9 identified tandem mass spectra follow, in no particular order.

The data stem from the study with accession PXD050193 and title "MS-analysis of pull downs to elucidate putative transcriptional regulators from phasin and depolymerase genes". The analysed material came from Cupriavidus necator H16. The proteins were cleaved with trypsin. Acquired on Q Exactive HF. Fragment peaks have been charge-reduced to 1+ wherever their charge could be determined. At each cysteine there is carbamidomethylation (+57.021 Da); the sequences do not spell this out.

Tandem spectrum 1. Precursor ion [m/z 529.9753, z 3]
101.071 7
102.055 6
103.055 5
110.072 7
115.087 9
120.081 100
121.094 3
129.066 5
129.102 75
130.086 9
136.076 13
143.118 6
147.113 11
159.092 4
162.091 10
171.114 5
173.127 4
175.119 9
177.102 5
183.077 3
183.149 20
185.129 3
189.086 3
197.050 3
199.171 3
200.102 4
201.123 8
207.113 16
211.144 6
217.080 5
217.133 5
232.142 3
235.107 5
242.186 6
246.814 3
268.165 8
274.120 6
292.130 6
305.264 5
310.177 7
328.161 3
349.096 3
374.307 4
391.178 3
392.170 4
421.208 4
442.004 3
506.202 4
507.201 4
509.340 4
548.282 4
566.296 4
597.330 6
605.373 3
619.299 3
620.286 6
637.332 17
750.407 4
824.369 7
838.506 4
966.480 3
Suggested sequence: IKPIGLTDIAQQYK, firm, 99%
Modifications: none | Bonds covered: 8 of 13 | Source protein: Fructose-1,6-bisphosphate aldolase (fba, Q0KE54) | Neutral mass: 1586.904 Da
Peak assignments:
mz,ion
129.102,y1-18
637.332,y5
136.076,imm(Y)
147.113,y1
130.086,y1-17
310.177,y2
101.071,imm(Q)
242.186,b2
838.506,b8
421.208,y3-17
566.296,y4
509.340,b5
548.282,y4-18
750.407,y6
966.480,y8

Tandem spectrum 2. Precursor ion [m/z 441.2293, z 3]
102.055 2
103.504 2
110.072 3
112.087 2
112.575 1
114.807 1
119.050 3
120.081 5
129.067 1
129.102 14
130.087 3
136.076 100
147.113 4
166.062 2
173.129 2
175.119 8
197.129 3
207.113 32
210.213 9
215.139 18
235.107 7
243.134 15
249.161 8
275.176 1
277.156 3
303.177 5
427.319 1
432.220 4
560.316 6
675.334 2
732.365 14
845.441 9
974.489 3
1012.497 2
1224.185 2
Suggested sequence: AYIEIGDKEGAR, firm, 99%
Modifications: none | Bonds covered: 9 of 11 | Source protein: Pilus assembly protein FimV (fimV, Q0K8H2) | Neutral mass: 1320.666 Da
Peak assignments:
mz,ion
136.076,imm(Y)
207.113,a2
215.139,int. IE-28
243.134,int. IE
732.365,y7
845.441,y8
249.161,int. YI-28
175.119,y1
235.107,b2
560.316,y5
303.177,y3
432.220,y4
277.156,int. YI
974.489,y9
102.055,imm(E)
112.087,imm(R-17)
675.334,y6
129.067,int. GA

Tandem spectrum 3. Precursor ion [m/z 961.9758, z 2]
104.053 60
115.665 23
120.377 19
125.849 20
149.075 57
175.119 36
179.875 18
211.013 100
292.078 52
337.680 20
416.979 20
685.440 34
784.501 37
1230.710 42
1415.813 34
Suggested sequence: MCESGQFDALVALGAVVR, good, 90%
Modifications: only the fixed ones | Bonds covered: 6 of 17 | Source protein: 6,7-dimethyl-8-ribityllumazine synthase (ribH, Q0K7T9) | Neutral mass: 1921.937 Da
Peak assignments:
mz,ion
104.053,imm(M)
292.078,b2
1230.710,y12
784.501,y8
175.119,y1
685.440,y7
1415.813,y14

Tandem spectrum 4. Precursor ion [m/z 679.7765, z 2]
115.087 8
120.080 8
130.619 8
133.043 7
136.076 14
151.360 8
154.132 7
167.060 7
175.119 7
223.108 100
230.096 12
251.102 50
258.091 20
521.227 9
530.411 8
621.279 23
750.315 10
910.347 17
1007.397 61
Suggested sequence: SYTPCETCGGAR, firm, 99%
Modifications: only the fixed ones | Bonds covered: 6 of 11 | Source protein: UvrABC system protein A (uvrA2, Q0K0W6) | Neutral mass: 1357.538 Da
Peak assignments:
mz,ion
223.108,a2
1007.397,y9
251.102,b2
621.279,y6
258.091,int. PC
910.347,y8
136.076,imm(Y)
230.096,int. PC-28
750.315,y7
175.119,y1
133.043,imm(C(cam))

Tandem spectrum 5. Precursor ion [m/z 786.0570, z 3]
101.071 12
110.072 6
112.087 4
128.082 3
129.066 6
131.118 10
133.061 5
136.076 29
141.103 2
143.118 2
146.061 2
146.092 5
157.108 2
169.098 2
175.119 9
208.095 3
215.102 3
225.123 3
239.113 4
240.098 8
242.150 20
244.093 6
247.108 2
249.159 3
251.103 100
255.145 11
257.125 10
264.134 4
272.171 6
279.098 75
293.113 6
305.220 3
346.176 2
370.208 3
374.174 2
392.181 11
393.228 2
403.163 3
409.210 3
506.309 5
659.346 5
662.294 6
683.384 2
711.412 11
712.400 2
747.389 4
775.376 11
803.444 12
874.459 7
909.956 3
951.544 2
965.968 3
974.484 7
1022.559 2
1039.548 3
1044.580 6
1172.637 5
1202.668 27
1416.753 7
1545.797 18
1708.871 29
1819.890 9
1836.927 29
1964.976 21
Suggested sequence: DYLQQYEVDYATRPTLGAPR, firm, 99%
Modifications: none | Bonds covered: 11 of 19 | Neutral mass: 2355.149 Da
Peak assignments:
mz,ion
251.103,a2
279.098,b2
1708.871,y15
1836.927,y16
136.076,imm(Y)
1202.668,y11
1964.976,y17
242.150,int. LQ
1545.797,y14
101.071,imm(Q)
392.181,b3
255.145,y2-17
711.412,y7
257.125,int. QQ
1819.890,y16-17
175.119,y1
1416.753,y13
974.484,y17-17^2
293.113,int. YE
272.171,y2
129.066,int. GA
659.346,y12^2
112.087,imm(R-17)
1039.548,y18^2
370.208,int. LQQ
909.956,y16-18^2
215.102,int. VD
951.544,y9-17
169.098,int. AP
1022.559,y10-17
141.103,int. AP-28
374.174,b3-18
157.108,y1-18

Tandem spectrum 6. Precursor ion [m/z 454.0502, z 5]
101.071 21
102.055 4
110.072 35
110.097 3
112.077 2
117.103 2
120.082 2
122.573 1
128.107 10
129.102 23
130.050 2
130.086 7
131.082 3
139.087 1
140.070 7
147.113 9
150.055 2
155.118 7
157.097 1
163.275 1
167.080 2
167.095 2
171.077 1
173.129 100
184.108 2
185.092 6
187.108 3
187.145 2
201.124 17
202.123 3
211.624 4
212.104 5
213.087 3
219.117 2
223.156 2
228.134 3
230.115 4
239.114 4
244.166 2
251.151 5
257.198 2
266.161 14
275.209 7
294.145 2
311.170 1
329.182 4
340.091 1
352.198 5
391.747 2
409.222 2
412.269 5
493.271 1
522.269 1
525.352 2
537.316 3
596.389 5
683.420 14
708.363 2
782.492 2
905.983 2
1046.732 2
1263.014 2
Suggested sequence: TVQTVLTHLENTM[Oxidation]VSAIHKK, good, 90%
Modifications: oxidation on M13 | Bonds covered: 9 of 19 | Source protein: DNA-binding protein (PHG287, Q7WX55) | Neutral mass: 2265.215 Da
Peak assignments:
mz,ion
173.129,a2
110.072,imm(H)
129.102,y1-18
101.071,imm(Q)
201.124,b2
683.420,y6
266.161,int. HK
147.113,y1
275.209,y2
130.086,y1-17
212.104,int. QT-18
352.198,int. LTH
251.151,int. HL
412.269,y3
596.389,y5
230.115,int. QT
329.182,b3
239.114,int. TH
102.055,imm(E)
187.108,int. VS
228.134,int. VQ
525.352,y4
782.492,y7
409.222,int. SAIH
257.198,y2-18
391.747,y7^2
223.156,int. HL-28
311.170,b3-18

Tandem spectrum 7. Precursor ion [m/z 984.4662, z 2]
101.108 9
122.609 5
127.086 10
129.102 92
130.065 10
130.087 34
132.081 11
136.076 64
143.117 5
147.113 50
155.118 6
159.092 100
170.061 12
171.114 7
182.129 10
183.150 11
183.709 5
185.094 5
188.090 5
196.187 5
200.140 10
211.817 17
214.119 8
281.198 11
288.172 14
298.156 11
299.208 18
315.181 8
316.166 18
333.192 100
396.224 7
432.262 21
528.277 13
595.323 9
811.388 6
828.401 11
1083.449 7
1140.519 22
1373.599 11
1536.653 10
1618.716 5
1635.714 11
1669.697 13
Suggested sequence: KAVNDNWGNGTSEYVWK, firm, 99%
Modifications: none | Bonds covered: 9 of 16 | Source protein: OmpA family protein (H16_A0788, Q0KDI6) | Neutral mass: 1966.918 Da
Peak assignments:
mz,ion
333.192,y2
159.092,imm(W)
129.102,y1-18
136.076,imm(Y)
147.113,y1
130.087,y1-17
1140.519,y10
432.262,y3
299.208,b3
316.166,y2-17
1669.697,y14
528.277,b5
1635.714,b15
281.198,b3-18
828.401,b7
1373.599,b13
182.129,b2-18
200.140,b2
1536.653,b14
595.323,y4
101.108,a1
315.181,y2-18
214.119,int. VN
171.114,int. AV
396.224,b4-17
811.388,y6
1618.716,b15-17
143.117,int. AV-28

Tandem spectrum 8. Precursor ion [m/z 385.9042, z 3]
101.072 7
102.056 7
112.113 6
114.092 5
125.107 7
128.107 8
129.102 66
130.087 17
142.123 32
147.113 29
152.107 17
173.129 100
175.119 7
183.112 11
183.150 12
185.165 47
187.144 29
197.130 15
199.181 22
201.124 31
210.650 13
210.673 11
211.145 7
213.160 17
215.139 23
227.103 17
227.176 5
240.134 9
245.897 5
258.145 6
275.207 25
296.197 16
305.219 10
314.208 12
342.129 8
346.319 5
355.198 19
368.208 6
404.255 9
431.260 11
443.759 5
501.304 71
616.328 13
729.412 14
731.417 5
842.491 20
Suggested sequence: LTVLIDPEKK, firm, 99%
Modifications: none | Bonds covered: 8 of 9 | Neutral mass: 1154.691 Da
Peak assignments:
mz,ion
501.304,y4
129.102,y1-18
147.113,y1
187.144,a2
275.207,y2
215.139,b2
842.491,y7
355.198,int. PEK
130.087,y1-17
296.197,b3-18
197.130,b2-18
729.412,y6
616.328,y5
314.208,b3
404.255,y3
342.129,int. DPE
102.056,imm(E)

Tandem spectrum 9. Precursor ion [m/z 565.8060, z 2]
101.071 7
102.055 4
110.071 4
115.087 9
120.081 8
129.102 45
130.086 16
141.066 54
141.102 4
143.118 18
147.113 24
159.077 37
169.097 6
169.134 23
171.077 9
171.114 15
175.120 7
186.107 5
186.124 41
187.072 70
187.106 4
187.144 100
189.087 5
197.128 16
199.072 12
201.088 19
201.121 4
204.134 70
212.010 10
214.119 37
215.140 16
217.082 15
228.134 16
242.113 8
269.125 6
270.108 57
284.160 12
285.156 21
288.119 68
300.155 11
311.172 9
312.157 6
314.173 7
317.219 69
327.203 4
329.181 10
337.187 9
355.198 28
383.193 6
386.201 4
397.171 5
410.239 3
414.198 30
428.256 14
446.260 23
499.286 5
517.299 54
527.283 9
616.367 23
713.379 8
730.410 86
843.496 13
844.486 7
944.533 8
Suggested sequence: ADTINVAELGK, firm, 99%
Modifications: none | Bonds covered: 9 of 10 | Source protein: ABC-type transporter, periplasmic component: FeTfamily (H16_A0759, Q0KDL4) | Neutral mass: 1129.597 Da
Peak assignments:
mz,ion
187.144,int. TI-28
730.410,y7
187.072,b2
204.134,y2
317.219,y3
288.119,b3
270.108,b3-18
517.299,y5
129.102,y1-18
186.124,y2-18
214.119,int. NV
159.077,a2
414.198,int. NVAE
147.113,y1
616.367,y6
446.260,y4
285.156,int. NVA
201.088,int. AE
143.118,int. VA-28
215.140,int. TI
197.128,int. TI-18
130.086,y1-17
228.134,int. IN
217.082,int. DT
171.114,int. VA
843.496,y8
199.072,int. DT-18
300.155,int. VAE
329.181,int. TIN
311.172,int. TIN-18
713.379,y7-17
314.173,int. AEL
383.193,b4-18
189.087,int. DT-28
499.286,y5-18
187.106,y2-17
102.055,imm(E)
327.203,int. INV